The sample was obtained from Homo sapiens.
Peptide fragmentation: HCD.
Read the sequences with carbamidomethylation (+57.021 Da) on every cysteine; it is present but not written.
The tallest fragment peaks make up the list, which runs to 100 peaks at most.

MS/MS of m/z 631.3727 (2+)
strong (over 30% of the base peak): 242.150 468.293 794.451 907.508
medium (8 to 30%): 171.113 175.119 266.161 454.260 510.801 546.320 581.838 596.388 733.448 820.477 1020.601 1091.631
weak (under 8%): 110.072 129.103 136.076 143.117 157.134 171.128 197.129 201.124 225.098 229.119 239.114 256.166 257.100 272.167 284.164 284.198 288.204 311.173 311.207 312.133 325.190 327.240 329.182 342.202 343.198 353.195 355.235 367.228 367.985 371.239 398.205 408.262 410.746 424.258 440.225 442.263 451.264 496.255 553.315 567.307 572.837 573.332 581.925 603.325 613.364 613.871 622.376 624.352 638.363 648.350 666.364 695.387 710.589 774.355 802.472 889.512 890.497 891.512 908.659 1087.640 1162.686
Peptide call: VAALSSHKPPVR
Match probability: 0.99
Runners-up: none found
Mods: none | Formula: C56H96N18O15 | Monoisotopic mass: 1260.7303 Da | Precursor mass error: +0.5 ppm | Matched intensity: 89% | Cleavages seen: 10 of 11 | Source protein: Probable helicase senataxin (SETX, Q7Z333) | Organism: Homo sapiens | Neutral mass: 1260.731 Da | Order taken from the database: P10-V11
Marked peaks:
immonium H	110.072
a2	143.117
b2	171.113
y1	175.119
int. PV	197.129
int. LS	201.124
int. SH	225.098
b3	242.150
int. AAL	256.166
int. HK	266.161
int. SSH	312.133
a4	327.240
int. AALS	343.198
int. SHK	353.195
b4	355.235
y6^2	367.228
y3	371.239
y7^2	410.746
b5-H2O	424.258
int. SSHK	440.225
b5	442.263
y4-NH3	451.264
y8^2	454.260
y4	468.293
y9^2	510.801
y10^2	546.320
y11-H2O^2	572.837
y11-NH3^2	573.332
y11^2	581.838
y5	596.388
parent-H2O^2	622.376
a7	638.363
b7-H2O	648.350
b7	666.364
y6	733.448
b8	794.451
y7-H2O	802.472
y7	820.477
y8-H2O	889.512
y8-NH3	890.497
b9	891.512
y8	907.508
y9	1020.601
b11	1087.640
y10	1091.631
y11	1162.686